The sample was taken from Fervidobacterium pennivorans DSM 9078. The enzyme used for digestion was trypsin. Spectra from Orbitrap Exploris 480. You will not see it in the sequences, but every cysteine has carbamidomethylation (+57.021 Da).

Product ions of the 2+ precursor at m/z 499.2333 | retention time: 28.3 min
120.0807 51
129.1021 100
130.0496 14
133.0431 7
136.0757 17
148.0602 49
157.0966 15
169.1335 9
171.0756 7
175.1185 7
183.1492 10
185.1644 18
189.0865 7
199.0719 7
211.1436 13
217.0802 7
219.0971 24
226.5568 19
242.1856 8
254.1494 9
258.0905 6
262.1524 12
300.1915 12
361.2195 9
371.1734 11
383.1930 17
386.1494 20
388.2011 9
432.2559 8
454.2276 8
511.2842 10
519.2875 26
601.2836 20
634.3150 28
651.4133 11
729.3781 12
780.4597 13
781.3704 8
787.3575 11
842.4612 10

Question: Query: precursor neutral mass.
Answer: 996.452 Da = 2 × (m/z − 1.00728).

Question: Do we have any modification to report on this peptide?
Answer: No, there is none to report.

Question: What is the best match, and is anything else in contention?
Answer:
* ESFDSAVSR	99%

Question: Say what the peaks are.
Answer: imm F at 120.0807; y1 at 175.1185; a2 at 189.0865; b2-H2O at 199.0719; b2 at 217.0802; y2 at 262.1524; y3 at 361.2195; y4 at 432.2559; y5 at 519.2875; y6 at 634.3150

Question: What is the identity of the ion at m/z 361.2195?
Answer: Assignment for m/z 361.2195: y3, i.e. the last 3 residues (VSR), charge 1+.

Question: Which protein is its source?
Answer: Ribosomal RNA small subunit methyltransferase G (rsmG, H9UF05), residues 116 to 124.

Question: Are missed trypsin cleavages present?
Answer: No site was missed.

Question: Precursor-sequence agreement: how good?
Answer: The m/z should be 499.2329 in theory, so the error is +0.8 ppm.